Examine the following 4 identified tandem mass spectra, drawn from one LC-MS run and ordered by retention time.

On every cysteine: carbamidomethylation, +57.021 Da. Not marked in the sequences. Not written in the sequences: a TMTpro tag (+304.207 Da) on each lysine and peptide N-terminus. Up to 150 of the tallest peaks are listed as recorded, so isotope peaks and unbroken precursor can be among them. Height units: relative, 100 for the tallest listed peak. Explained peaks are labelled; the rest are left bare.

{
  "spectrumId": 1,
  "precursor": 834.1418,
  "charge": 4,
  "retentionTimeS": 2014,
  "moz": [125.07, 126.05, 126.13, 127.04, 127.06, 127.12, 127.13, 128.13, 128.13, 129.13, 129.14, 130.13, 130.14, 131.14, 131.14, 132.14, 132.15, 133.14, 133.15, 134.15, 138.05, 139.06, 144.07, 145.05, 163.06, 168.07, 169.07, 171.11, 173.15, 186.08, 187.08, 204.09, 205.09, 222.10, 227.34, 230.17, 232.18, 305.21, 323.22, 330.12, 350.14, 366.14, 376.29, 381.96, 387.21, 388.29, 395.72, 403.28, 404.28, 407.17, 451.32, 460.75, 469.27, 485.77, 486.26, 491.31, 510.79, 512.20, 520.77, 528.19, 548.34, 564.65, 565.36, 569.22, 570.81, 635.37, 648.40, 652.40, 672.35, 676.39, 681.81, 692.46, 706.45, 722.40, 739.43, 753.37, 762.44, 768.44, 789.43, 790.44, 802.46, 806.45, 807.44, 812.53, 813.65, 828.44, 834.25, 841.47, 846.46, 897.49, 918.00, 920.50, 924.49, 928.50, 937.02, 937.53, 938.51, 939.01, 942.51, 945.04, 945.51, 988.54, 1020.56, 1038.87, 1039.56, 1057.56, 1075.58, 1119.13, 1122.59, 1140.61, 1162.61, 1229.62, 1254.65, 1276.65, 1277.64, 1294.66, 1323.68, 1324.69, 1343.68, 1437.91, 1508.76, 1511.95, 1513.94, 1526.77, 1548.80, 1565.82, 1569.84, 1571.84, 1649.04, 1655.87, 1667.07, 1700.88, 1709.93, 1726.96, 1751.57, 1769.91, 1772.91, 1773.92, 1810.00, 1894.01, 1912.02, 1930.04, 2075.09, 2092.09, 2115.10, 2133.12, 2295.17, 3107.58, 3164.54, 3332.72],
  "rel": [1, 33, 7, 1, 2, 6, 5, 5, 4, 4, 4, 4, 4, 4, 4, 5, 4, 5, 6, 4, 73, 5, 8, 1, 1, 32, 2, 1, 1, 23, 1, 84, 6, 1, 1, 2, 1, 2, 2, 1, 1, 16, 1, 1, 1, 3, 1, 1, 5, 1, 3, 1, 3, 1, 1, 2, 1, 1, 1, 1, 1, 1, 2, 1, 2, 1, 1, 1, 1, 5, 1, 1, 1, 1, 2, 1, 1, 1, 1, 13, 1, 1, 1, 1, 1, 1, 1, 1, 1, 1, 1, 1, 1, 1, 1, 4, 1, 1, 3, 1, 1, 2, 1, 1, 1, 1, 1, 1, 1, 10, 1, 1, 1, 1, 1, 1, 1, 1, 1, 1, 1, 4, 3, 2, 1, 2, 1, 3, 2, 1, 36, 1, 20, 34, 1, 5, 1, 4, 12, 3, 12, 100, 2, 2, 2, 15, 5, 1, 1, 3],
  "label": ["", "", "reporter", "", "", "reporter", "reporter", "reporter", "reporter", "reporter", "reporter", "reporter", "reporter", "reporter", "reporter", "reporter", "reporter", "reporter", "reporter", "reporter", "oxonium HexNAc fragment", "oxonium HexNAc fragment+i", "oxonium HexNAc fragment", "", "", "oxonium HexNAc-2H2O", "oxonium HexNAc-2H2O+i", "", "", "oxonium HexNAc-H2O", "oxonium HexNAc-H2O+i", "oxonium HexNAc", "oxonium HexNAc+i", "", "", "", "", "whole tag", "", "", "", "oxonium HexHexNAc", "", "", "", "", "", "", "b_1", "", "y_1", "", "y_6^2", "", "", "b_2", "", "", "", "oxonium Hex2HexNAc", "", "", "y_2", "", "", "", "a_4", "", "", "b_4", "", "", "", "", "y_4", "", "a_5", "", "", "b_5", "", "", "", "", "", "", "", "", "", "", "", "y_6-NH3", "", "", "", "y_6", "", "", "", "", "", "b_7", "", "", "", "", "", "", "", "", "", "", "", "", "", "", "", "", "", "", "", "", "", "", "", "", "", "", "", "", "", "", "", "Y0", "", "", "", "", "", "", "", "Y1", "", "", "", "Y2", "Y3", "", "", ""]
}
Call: VSGQNPTSSNK with an N-glycan of about 1607 Da, composition not settled
Match confidence: 0.90

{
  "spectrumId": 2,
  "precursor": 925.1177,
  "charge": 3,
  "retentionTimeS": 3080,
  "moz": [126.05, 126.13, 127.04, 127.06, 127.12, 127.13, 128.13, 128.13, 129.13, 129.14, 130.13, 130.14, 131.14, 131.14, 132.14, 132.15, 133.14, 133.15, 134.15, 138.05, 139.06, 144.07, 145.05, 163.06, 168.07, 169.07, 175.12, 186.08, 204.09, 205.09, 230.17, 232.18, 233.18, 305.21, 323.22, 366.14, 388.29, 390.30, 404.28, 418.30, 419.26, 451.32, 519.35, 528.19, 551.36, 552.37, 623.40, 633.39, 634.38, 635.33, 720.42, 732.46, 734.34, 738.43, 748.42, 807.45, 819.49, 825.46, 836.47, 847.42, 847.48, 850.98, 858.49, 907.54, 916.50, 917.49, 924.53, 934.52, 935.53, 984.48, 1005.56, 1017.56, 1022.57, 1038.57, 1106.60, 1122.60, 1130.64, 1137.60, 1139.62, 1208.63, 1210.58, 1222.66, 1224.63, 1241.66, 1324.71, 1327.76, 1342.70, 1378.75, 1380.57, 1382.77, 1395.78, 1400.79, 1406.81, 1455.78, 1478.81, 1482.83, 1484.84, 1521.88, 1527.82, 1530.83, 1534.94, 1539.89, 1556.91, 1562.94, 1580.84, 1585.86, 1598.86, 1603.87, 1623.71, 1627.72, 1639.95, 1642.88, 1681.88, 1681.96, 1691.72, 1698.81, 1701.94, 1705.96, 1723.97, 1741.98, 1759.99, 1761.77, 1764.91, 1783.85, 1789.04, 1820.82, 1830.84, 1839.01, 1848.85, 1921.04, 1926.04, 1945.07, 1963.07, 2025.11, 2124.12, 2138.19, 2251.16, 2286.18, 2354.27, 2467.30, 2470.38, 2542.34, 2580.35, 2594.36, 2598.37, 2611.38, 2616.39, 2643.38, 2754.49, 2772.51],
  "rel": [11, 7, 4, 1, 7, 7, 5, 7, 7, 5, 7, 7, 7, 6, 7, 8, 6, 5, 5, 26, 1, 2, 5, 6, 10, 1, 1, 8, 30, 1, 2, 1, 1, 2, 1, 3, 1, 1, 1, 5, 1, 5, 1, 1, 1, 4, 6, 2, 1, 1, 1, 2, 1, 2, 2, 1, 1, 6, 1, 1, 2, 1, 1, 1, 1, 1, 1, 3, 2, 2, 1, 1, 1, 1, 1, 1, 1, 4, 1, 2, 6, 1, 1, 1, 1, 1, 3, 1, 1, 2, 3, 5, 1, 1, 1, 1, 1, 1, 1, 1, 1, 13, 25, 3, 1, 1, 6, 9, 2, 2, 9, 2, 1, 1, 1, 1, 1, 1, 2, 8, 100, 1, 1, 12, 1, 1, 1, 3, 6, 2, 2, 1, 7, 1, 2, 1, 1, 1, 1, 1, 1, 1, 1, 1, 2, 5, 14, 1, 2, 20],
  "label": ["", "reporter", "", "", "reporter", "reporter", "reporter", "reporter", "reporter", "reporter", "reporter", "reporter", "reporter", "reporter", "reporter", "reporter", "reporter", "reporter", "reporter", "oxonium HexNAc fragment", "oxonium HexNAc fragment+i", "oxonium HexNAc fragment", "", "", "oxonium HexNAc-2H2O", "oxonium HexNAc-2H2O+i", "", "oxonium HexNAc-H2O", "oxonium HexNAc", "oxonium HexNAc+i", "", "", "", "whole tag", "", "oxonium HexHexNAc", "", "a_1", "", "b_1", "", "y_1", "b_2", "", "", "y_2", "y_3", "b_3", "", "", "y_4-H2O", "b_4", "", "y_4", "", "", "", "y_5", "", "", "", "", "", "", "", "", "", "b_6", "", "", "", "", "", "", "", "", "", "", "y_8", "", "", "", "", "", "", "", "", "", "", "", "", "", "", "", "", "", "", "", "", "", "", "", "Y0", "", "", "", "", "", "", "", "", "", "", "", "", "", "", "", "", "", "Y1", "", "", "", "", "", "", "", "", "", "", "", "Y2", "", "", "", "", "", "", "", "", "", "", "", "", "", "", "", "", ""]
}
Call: ITN[+1216.4229]VSDATK
Match confidence: 0.90
Modified residues: an N-glycan of composition HexNAc2Hex5 on N3

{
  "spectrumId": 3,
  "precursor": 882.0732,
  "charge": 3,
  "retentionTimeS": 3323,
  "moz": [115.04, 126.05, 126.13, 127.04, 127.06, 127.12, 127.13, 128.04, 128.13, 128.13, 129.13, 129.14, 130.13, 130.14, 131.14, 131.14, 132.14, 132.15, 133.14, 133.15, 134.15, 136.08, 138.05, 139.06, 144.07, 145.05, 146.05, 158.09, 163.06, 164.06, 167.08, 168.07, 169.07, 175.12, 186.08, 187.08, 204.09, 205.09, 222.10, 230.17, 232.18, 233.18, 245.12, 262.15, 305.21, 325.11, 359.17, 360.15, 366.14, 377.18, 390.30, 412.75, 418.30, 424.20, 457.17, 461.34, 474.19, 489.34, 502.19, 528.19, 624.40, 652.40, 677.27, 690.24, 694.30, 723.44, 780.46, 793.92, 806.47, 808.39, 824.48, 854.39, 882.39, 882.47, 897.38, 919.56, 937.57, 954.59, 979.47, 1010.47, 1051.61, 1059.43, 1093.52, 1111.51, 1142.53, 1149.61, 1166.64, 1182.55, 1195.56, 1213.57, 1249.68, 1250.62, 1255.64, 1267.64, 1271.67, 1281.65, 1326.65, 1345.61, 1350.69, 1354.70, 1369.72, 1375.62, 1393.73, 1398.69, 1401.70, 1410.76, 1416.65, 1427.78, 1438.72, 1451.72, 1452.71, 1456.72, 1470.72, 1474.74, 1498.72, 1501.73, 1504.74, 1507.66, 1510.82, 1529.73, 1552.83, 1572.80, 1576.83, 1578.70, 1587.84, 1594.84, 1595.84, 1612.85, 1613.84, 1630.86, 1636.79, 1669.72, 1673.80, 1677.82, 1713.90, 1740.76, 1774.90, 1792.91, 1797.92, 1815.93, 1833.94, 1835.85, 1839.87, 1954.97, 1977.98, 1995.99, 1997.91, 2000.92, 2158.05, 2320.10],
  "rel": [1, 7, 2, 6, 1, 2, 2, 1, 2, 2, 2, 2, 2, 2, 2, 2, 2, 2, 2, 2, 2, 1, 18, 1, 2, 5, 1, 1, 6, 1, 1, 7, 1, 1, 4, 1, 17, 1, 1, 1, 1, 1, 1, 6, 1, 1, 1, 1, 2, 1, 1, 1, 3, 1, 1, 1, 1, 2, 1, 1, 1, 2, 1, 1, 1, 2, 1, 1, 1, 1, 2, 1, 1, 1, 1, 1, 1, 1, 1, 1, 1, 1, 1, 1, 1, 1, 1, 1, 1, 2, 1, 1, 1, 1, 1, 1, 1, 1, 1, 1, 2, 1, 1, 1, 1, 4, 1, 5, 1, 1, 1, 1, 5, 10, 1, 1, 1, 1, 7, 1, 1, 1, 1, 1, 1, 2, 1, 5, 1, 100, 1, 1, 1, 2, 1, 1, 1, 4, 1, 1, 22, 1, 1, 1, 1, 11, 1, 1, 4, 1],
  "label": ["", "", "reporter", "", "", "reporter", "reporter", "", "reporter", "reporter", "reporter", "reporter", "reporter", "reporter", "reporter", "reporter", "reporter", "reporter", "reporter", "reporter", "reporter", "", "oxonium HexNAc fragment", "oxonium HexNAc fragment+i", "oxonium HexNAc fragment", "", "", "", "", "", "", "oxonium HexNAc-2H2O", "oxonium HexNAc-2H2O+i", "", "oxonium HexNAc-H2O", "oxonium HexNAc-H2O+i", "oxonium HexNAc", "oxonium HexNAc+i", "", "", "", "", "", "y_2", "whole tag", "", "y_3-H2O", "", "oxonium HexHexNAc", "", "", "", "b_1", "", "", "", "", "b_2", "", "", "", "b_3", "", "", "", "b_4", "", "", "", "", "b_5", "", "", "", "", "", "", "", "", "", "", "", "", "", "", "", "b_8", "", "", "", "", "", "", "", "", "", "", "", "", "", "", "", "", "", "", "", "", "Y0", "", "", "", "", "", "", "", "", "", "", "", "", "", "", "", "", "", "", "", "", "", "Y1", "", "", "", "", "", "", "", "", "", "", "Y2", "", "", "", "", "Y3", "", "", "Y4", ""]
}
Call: LAYATIN[+1216.4229]DSR
Match confidence: 0.90
Modified residues: an N-glycan of composition HexNAc2Hex5 on N7

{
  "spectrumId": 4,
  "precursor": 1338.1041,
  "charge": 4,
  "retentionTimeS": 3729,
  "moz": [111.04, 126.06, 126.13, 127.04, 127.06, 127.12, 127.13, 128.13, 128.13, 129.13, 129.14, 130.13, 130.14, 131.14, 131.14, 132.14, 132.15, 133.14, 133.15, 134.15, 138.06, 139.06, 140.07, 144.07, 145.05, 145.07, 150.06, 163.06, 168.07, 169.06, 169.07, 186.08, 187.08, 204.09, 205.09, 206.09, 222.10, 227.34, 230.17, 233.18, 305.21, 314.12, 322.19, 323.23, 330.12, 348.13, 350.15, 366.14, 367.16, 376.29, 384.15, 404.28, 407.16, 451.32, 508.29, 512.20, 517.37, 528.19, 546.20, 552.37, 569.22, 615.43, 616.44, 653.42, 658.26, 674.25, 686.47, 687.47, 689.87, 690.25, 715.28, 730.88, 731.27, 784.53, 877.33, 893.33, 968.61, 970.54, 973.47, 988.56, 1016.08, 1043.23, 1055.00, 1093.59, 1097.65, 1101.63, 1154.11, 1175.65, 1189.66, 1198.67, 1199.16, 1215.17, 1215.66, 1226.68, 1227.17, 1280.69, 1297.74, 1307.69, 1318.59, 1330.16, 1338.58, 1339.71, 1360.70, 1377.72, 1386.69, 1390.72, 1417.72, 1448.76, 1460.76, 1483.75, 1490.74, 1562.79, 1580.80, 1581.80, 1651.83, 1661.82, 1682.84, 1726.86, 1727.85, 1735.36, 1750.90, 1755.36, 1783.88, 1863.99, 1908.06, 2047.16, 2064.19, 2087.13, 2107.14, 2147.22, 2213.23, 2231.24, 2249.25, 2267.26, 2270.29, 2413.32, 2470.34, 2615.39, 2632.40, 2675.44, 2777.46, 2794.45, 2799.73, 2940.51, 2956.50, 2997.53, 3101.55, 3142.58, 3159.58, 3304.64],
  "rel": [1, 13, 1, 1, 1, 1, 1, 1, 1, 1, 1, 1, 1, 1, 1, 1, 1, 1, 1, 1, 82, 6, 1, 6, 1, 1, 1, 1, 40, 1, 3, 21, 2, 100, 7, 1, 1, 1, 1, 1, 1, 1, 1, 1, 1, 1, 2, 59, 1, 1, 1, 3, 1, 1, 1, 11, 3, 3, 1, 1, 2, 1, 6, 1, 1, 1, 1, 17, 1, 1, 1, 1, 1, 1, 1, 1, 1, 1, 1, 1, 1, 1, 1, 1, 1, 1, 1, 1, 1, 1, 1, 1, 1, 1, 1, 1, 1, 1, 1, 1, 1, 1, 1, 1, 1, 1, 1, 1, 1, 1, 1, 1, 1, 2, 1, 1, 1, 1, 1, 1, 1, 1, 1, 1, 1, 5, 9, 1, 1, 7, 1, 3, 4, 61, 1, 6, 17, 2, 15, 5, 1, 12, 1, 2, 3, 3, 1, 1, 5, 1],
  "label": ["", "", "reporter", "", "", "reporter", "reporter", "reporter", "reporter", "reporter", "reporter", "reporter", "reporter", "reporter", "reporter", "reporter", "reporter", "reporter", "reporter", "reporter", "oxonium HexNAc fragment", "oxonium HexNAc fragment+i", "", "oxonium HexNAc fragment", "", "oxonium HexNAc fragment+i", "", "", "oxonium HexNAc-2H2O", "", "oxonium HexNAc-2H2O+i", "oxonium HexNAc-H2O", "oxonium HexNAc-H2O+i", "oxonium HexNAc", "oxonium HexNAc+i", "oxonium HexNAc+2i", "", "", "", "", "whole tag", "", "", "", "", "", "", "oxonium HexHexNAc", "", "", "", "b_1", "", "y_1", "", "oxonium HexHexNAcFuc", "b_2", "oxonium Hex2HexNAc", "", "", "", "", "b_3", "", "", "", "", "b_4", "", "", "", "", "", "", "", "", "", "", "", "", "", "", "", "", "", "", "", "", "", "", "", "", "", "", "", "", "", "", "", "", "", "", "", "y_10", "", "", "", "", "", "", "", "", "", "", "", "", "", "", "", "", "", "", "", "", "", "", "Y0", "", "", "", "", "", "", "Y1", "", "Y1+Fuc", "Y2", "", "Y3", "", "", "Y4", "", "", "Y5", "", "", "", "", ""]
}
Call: VLVAPPSEEANTTK carrying about 3285 Da of N-glycan of unsettled composition
Match confidence: 0.90

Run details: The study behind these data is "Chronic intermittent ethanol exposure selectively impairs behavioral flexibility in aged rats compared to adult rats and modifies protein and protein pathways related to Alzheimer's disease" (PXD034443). The sample was obtained from Rattus norvegicus. Recorded for this sample: material: hippocampus; time: young adult (8 weeks old at start); tmt mix: ethanol gavage and water gavage rats; fraction: 1. Cleaved with trypsin. The mass spectrometer used for acquisition was Q Exactive HF.